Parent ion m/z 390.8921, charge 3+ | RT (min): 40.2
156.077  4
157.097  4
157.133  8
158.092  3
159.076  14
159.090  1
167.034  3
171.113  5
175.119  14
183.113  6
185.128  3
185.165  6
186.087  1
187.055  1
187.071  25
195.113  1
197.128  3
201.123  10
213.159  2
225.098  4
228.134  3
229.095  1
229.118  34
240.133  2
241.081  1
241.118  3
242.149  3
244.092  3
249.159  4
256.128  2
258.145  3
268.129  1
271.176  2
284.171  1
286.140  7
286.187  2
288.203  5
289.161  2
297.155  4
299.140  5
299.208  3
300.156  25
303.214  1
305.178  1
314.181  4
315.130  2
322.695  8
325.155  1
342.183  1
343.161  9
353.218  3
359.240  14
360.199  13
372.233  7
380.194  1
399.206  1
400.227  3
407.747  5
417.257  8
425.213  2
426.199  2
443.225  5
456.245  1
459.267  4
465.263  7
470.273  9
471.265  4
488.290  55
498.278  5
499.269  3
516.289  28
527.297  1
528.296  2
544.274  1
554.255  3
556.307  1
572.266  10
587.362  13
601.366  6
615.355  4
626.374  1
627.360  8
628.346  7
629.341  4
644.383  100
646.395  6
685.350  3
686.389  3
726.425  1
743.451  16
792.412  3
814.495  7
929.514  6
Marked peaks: no ion series assigned
Peptide call: no peptide assigned
Neutral mass: 1169.654 Da

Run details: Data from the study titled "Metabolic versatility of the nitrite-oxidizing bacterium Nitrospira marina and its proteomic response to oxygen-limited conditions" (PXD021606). The biological material was derived from Nitrospira marina Nb-295. Recorded for this sample: strain: Nb-295; material: cells. Proteins were proteolysed with trypsin. The data come from Q Exactive.